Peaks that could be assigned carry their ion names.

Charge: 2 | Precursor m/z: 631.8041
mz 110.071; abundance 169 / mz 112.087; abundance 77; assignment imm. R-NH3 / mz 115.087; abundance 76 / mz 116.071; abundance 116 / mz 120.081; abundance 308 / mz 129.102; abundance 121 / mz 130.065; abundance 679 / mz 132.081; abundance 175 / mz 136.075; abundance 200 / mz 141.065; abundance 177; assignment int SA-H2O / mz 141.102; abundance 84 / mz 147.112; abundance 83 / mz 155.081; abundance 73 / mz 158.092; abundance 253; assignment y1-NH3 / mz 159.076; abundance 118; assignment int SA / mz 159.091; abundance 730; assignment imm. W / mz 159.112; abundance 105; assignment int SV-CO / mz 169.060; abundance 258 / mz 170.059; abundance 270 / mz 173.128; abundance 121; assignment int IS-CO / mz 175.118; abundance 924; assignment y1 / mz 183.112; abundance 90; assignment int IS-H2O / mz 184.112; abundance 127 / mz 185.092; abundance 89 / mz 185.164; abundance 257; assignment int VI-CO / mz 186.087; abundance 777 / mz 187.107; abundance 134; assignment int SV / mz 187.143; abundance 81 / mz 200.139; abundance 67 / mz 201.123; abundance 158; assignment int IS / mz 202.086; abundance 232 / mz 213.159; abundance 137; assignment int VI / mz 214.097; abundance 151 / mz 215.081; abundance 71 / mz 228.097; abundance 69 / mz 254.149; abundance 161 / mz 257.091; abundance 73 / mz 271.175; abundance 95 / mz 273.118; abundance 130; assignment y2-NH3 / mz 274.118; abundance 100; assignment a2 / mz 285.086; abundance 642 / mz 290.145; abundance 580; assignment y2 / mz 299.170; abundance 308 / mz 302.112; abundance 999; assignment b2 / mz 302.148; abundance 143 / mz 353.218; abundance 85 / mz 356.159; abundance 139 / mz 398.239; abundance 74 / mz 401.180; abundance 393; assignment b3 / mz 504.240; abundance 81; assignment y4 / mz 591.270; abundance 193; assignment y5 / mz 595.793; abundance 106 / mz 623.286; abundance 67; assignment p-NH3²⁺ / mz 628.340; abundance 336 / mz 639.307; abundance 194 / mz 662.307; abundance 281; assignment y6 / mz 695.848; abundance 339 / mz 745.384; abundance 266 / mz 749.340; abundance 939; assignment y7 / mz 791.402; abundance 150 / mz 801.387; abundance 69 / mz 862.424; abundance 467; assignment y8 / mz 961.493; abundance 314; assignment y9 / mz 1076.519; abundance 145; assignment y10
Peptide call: WDVISASVDDR - secure
Modified residues: none
Elemental formula: C54H83N15O20
Theoretical neutral mass: 1261.5939 Da
Bond coverage: 9 of 10
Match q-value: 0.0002
Protein match: Glutamate--cysteine ligase (bma-gcs-1, A0A158T1F1)
Protein's organism: Brugia malayi
Neutral mass: 1261.594 Da
Stretches of unproven order: V8-D9

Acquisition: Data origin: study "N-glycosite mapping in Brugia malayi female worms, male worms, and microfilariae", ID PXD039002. The sample analysed here came from Brugia malayi. Sample conditions: material: microfilariae; time: microfilariae; treatment: PNGase F deglycosylation in 18O water; extract: total tryptic peptides (no enrichment). The digestion used trypsin. The instrument in this experiment was Q Exactive; ions were fragmented by HCD.